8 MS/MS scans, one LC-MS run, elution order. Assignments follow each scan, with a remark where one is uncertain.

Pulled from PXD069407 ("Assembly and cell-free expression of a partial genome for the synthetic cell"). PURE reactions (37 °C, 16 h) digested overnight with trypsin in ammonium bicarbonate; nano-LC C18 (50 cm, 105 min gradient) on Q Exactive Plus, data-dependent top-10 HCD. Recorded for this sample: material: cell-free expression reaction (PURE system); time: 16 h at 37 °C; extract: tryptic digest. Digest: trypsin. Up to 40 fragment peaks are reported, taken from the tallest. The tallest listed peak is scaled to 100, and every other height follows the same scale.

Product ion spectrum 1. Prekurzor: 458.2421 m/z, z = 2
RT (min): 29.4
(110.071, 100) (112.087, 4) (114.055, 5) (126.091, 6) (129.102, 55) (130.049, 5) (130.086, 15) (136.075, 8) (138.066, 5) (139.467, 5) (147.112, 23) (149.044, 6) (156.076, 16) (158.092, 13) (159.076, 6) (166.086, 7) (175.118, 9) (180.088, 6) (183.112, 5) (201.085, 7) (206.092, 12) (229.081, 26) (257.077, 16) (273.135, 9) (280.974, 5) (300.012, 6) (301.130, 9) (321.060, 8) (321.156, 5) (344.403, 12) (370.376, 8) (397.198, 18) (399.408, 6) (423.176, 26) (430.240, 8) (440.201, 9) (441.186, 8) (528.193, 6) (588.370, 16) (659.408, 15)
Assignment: (+26)-DDAEALKK
Estimated probability: 85%
Intensity explained: 33% | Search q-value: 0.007 | Protein match: Large ribosomal subunit protein bL12 (rplL, P0A7K4) | Location: 102-109
Fragment ions: 147.112 (y1); 588.370 (y5); 659.408 (y6); 257.077 (b2); 528.193 (b5); 129.102 (y1-H2O); 130.086 (y1-NH3); 114.055 (a1); 229.081 (a2)

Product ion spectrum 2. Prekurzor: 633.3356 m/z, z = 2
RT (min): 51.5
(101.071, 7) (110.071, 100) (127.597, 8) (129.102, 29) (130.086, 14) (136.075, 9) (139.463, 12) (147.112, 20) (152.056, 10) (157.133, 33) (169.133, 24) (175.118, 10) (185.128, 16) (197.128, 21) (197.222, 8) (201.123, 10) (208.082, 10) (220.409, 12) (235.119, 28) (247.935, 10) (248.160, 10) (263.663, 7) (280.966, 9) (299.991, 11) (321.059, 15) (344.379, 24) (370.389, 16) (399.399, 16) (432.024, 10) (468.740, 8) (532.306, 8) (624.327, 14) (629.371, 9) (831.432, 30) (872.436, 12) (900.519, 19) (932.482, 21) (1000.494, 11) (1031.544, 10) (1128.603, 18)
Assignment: HPVTPW(ox)GVQTK
Estimated probability: 65%
Next best: HPVTP(ox)WGVQTK - 10%
Same sequence; the site is what is uncertain.
Fragment ions under the best match: 147.112 (y1); 248.160 (y2); 532.306 (y5); 831.432 (y7); 932.482 (y8); 1031.544 (y9); 1128.603 (y10); 235.119 (b2); 129.102 (y1-H2O); 130.086 (y1-NH3); 872.436 (b8-H2O); 1000.494 (b9-H2O); 624.327 (precursor-H2O^2); 169.133 (int. PV-CO); 197.128 (int. PV); 201.123 (int. VT); 101.071 (Q immonium); 110.071 (H immonium)

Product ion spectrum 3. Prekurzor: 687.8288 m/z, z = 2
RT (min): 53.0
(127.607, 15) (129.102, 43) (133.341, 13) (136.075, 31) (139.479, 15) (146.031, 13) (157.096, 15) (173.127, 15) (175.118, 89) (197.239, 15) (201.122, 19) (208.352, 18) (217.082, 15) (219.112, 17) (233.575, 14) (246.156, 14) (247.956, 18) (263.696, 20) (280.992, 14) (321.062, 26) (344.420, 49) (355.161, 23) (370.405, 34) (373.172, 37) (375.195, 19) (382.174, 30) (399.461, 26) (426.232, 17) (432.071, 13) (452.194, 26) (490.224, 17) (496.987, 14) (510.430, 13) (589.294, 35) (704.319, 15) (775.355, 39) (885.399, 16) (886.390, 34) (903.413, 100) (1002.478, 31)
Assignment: VGDTVQADVDEAR
Estimated probability: 75%
Fragment ions: 175.118 (y1); 246.156 (y2); 375.195 (y3); 490.224 (y4); 589.294 (y5); 704.319 (y6); 775.355 (y7); 903.413 (y8); 1002.478 (y9); 157.096 (b2); 373.172 (b4); 885.399 (y8-H2O); 886.390 (y8-NH3); 355.161 (b4-H2O); 129.102 (a2); 173.127 (int. TV-CO); 201.122 (int. TV); 217.082 (int. DT)

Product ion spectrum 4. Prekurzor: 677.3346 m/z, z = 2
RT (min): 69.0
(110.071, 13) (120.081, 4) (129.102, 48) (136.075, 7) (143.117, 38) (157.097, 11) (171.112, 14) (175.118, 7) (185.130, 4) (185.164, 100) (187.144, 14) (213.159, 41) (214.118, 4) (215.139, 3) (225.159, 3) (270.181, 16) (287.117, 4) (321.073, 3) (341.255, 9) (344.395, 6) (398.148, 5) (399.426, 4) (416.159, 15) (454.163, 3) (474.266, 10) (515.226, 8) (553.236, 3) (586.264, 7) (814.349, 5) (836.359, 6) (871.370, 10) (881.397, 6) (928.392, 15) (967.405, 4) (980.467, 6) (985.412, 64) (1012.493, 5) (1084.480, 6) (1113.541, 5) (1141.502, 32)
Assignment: VIGVGGGGGNAVEHM
Estimated probability: 99%
Elemental formula: C56H92N18O19S | Intensity explained: 81% | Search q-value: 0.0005 | Protein match: Cell division protein FtsZ (ftsZ, P0A9A8) | Location: 15-29
Fragment ions: 287.117 (y2); 416.159 (y3); 515.226 (y4); 586.264 (y5); 814.349 (y8); 871.370 (y9); 928.392 (y10); 985.412 (y11); 1084.480 (y12); 1141.502 (y13); 213.159 (b2); 270.181 (b3); 398.148 (y3-H2O); 967.405 (y11-H2O); 185.164 (a2); 129.102 (int. GV-CO); 143.117 (int. IG-CO); 157.097 (int. GV); 171.112 (int. IG); 214.118 (int. GVG); 110.071 (H immonium)

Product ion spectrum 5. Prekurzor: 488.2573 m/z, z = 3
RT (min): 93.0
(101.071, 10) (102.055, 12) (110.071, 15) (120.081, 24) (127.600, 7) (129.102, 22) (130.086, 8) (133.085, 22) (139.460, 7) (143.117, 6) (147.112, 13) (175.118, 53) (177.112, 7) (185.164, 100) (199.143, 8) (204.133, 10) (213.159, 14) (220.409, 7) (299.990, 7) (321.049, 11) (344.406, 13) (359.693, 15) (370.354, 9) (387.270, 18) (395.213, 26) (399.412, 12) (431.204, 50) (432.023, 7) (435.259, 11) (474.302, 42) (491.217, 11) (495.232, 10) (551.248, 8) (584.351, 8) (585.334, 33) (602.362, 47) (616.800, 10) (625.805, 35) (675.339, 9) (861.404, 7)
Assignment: LVGVIPEDQSVLR and a calcium ion in place of two protons (+37.947 Da), position not fixed by the fragments
Estimated probability: 90%
Protein match: Septum site-determining protein MinD (minD, P0AEZ5) | Location: 207-219
Fragment ions: 175.118 (y1); 387.270 (y3); 474.302 (y4); 602.362 (y5); 491.217 (y8^2); 625.805 (y11^2); 675.339 (y12^2); 213.159 (b2); 861.404 (b8); 584.351 (y5-H2O); 585.334 (y5-NH3); 616.800 (y11-H2O^2); 185.164 (a2); 101.071 (Q immonium)

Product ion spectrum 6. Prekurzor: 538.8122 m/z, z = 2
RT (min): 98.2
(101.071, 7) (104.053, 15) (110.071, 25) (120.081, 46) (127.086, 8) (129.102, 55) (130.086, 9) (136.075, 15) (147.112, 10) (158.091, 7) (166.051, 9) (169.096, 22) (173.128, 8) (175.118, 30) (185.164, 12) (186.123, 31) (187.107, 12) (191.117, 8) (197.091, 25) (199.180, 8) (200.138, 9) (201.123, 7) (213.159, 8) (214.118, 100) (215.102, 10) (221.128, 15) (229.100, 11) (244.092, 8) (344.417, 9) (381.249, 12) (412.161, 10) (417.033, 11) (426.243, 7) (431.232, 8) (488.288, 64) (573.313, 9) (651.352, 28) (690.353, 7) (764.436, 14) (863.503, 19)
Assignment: VNVLYPMLK
Estimated probability: 99%
Elemental formula: C51H85N11O12S | Intensity explained: 57% | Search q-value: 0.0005 | Protein match: Glycerol-3-phosphate acyltransferase (plsB, P58130) | Location: 642-650
Fragment ions: 147.112 (y1); 488.288 (y4); 651.352 (y5); 764.436 (y6); 863.503 (y7); 214.118 (b2); 129.102 (y1-H2O); 130.086 (y1-NH3); 197.091 (b2-NH3); 186.123 (a2); 185.164 (int. VL-CO); 213.159 (int. VL); 229.100 (int. PM); 104.053 (M immonium); 136.075 (Y immonium)

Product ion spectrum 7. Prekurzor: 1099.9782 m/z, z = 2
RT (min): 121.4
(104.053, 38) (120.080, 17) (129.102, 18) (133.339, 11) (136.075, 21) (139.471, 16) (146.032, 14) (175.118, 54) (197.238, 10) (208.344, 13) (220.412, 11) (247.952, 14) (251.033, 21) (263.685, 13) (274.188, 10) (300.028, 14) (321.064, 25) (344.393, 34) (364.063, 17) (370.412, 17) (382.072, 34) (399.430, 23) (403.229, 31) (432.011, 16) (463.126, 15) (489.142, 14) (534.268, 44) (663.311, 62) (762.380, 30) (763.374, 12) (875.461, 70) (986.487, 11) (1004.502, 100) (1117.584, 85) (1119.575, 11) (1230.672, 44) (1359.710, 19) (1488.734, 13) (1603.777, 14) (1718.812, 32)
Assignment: C(diox)DMVDDEELLELVEMEVR
Estimated probability: 85%
Elemental formula: C89H147N21O37S3 | Intensity explained: 70% | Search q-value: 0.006 | Protein match: Elongation factor Tu (tufA, P0A6N3) | Location: 138-155
Fragment ions: 175.118 (y1); 274.188 (y2); 403.229 (y3); 534.268 (y4); 663.311 (y5); 762.380 (y6); 875.461 (y7); 1004.502 (y8); 1117.584 (y9); 1230.672 (y10); 1359.710 (y11); 1603.777 (y13); 1718.812 (y14); 251.033 (b2); 382.072 (b3); 986.487 (y8-H2O); 364.063 (b3-H2O); 463.126 (b4-H2O); 489.142 (int. DDEE); 104.053 (M immonium)

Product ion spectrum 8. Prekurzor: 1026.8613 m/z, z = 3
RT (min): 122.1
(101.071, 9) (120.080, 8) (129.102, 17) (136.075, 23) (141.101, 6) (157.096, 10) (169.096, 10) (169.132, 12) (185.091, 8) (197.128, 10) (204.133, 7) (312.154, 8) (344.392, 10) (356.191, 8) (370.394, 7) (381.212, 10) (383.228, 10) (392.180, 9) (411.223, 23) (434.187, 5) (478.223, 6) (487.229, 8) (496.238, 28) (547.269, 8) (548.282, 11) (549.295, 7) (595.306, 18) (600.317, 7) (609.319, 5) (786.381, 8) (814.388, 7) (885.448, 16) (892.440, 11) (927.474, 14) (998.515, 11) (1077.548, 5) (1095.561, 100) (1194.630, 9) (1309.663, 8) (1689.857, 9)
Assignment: GVQAMLDAVIDYLPSPVDVPAIN(-nh3)GILDDGK
Estimated probability: 70%
Fragment ions: 204.133 (y2); 434.187 (y4); 547.269 (y5); 814.388 (y8); 927.474 (y9); 1095.561 (y11); 548.282 (y11^2); 1194.630 (y12); 1309.663 (y13); 1689.857 (y17); 157.096 (b2); 356.191 (b4); 487.229 (b5); 600.317 (b6); 786.381 (b8); 885.448 (b9); 1077.548 (y11-H2O); 129.102 (a2); 141.101 (int. PA-CO); 169.096 (int. PA); 169.132 (int. PV-CO); 185.091 (int. PS); 197.128 (int. PV); 312.154 (int. PVD); 381.212 (int. PSPV); 392.180 (int. IDY); 411.223 (int. PVDV); 496.238 (int. PSPVD); 595.306 (int. PSPVDV); 101.071 (Q immonium); 136.075 (Y immonium)